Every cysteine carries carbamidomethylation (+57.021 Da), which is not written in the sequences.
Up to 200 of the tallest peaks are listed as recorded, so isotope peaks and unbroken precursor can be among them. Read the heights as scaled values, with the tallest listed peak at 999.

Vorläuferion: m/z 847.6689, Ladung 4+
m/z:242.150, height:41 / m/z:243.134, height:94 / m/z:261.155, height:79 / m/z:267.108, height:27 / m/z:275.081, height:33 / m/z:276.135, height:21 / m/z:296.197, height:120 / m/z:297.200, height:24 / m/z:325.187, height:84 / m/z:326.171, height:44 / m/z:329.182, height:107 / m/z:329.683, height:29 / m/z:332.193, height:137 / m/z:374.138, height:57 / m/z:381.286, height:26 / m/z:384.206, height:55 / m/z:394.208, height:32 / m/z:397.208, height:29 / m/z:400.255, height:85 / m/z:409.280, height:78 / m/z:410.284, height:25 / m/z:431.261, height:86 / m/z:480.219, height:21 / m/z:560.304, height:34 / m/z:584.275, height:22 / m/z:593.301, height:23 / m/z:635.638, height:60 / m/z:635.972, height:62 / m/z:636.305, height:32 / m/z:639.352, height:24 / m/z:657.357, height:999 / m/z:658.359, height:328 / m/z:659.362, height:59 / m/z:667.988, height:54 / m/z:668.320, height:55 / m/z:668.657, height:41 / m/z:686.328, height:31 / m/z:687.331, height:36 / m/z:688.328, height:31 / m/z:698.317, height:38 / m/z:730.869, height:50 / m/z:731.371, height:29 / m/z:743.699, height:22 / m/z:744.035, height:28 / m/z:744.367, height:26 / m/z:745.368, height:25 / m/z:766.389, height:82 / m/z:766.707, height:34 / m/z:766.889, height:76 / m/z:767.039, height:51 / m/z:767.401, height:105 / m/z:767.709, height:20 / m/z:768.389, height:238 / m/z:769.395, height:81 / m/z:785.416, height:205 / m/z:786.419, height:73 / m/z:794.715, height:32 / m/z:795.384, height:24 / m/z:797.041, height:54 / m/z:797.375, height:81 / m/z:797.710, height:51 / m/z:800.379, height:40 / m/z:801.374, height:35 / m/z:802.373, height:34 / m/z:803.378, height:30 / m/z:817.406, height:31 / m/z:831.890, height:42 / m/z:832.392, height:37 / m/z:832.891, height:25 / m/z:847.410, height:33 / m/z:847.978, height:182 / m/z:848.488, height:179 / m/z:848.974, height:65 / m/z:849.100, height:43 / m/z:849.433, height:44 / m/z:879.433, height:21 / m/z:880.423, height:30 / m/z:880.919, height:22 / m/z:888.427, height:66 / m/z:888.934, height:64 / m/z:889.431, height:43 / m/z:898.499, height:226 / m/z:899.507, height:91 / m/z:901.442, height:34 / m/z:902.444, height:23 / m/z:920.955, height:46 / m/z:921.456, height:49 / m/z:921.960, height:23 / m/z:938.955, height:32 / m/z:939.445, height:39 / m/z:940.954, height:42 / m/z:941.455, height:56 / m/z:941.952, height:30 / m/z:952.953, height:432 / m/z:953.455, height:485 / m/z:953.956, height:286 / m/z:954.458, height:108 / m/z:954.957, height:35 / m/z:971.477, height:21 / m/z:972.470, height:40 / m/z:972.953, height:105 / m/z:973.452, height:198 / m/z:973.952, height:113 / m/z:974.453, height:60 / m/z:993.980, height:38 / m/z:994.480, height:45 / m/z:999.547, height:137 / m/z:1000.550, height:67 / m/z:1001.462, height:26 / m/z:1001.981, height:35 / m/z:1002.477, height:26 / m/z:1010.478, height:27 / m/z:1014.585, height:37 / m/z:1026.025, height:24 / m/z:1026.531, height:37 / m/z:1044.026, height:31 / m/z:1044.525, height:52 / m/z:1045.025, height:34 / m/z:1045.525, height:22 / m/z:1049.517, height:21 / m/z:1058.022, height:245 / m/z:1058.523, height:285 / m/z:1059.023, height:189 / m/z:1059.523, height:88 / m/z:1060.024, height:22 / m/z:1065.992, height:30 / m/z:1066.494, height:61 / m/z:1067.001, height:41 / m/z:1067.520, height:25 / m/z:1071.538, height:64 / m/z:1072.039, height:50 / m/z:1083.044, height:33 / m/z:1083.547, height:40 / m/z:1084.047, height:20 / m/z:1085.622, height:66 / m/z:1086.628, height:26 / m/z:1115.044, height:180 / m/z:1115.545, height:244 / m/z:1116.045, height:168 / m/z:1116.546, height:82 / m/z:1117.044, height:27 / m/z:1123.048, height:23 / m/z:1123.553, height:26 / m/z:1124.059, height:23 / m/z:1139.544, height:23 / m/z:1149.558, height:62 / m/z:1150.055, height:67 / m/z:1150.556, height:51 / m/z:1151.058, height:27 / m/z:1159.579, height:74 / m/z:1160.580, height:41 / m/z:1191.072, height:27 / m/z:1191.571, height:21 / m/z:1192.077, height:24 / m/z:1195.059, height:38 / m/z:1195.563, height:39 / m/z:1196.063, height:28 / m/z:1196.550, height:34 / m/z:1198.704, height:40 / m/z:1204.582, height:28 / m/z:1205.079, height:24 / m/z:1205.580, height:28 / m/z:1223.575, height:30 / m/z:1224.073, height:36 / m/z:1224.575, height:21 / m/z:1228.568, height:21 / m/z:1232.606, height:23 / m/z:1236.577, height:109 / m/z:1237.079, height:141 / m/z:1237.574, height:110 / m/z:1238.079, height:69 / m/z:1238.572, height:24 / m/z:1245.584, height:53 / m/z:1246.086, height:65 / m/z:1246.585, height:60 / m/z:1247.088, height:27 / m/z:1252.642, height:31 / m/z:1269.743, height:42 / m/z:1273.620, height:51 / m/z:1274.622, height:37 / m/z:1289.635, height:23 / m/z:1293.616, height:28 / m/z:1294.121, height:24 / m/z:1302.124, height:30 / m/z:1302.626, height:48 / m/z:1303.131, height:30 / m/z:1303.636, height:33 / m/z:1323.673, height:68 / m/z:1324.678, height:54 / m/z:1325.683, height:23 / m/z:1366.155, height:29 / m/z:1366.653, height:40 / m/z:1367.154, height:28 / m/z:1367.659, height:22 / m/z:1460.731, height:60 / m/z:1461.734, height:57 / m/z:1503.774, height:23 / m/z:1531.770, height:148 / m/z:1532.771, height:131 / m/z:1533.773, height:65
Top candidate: IEADFRFPYLAHAPM[Oxidation]EPLNCTLQPEVAGGK [high, 99%]
Formula: C152H231N39O45S2
Calculated mass: 3386.6428 Da
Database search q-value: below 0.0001
Protein's organism: Cupriavidus necator
Neutral mass: 3386.646 Da
Residues the ladder does not order: I1-E2, A3-F7, P8-Y9, G28-K30
Peak annotations:
242.150	internal LQ
243.134	b2
261.155	y3
275.081	internal NC
325.187	internal PLN
326.171	internal PEV
329.182	y7^2+
329.683	y7^2+ isotope
332.193	y4
374.138	internal PM[Oxidation]E
384.206	y8-H2O^2+
397.208	internal PEVA
431.261	y5
560.304	y6
584.275	internal PM[Oxidation]EPL
635.638	b16^3+
635.972	b16^3+ isotope
636.305	b16^3+ 2nd isotope
639.352	y7-H2O
657.357	y7
658.359	y7 isotope
659.362	y7 2nd isotope
667.988	b17^3+
668.320	b17^3+ isotope
668.657	b17^3+ 2nd isotope
698.317	internal PM[Oxidation]EPLN
730.869	b12^2+
731.371	b12^2+ isotope
743.699	b19^3+
744.035	b19^3+ isotope
744.367	b19^3+ 2nd isotope
766.389	b13^2+
766.889	b13^2+ isotope
767.401	y8-H2O
768.389	y8-NH3
769.395	y8-NH3 isotope
785.416	y8
786.419	y8 isotope
797.041	b20^3+
797.375	b20^3+ isotope
797.710	b20^3+ 2nd isotope
879.433	b7
880.423	y16^2+
880.919	y16^2+ isotope
888.427	b15^2+
888.934	b15^2+ isotope
889.431	b15^2+ 2nd isotope
898.499	y9
899.507	y9 isotope
952.953	b16^2+
953.455	b16^2+ isotope
953.956	b16^2+ 2nd isotope
954.458	b16^2+ 3rd isotope
999.547	y10
1000.550	y10 isotope
1049.517	b18-NH3^2+
1058.022	b18^2+
1058.523	b18^2+ isotope
1059.023	b18^2+ 2nd isotope
1059.523	b18^2+ 3rd isotope
1115.044	b19^2+
1115.545	b19^2+ isotope
1116.045	b19^2+ 2nd isotope
1116.546	b19^2+ 3rd isotope
1139.544	b9
1159.579	y11
1160.580	y11 isotope
1195.059	b20^2+
1195.563	b20^2+ isotope
1196.063	b20^2+ 2nd isotope
1236.577	b21-H2O^2+
1237.079	b21-H2O^2+ isotope
1237.574	b21-H2O^2+ 2nd isotope
1238.079	b21-H2O^2+ 3rd isotope
1245.584	b21^2+
1246.086	b21^2+ isotope
1246.585	b21^2+ 2nd isotope
1247.088	b21^2+ 3rd isotope
1252.642	b10
1273.620	y12
1274.622	y12 isotope
1293.616	b22-NH3^2+
1294.121	b22-NH3^2+ isotope
1302.124	b22^2+
1302.626	b22^2+ isotope
1303.131	b22^2+ 2nd isotope
1303.636	b22^2+ 3rd isotope
1323.673	b11
1324.678	b11 isotope
1325.683	b11 2nd isotope
1366.155	b23^2+
1366.653	b23^2+ isotope
1367.154	b23^2+ 2nd isotope
1367.659	b23^2+ 3rd isotope
1460.731	b12
1461.734	b12 isotope
1503.774	a13
1531.770	b13
1532.771	b13 isotope
1533.773	b13 2nd isotope
Probably co-isolated: GSGPGAAIAAELTTVPVGK, 2+, precursor 848.47. Ions: y4 400.255, y10 1014.585, y11 1085.622, y12 1198.704, y13 1269.743

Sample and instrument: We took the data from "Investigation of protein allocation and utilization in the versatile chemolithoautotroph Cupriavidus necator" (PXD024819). Derived from Cupriavidus necator H16. Sample details: strain: H16 (DSM 428); genome: GCA_000009285.2; material: whole cells; setting: chemostat steady state; medium: minimal medium, ammonium limitation (fructose carbon source); dilution rate: 0.25 per hour. Protease used: trypsin. Measured on Q Exactive HF (HCD).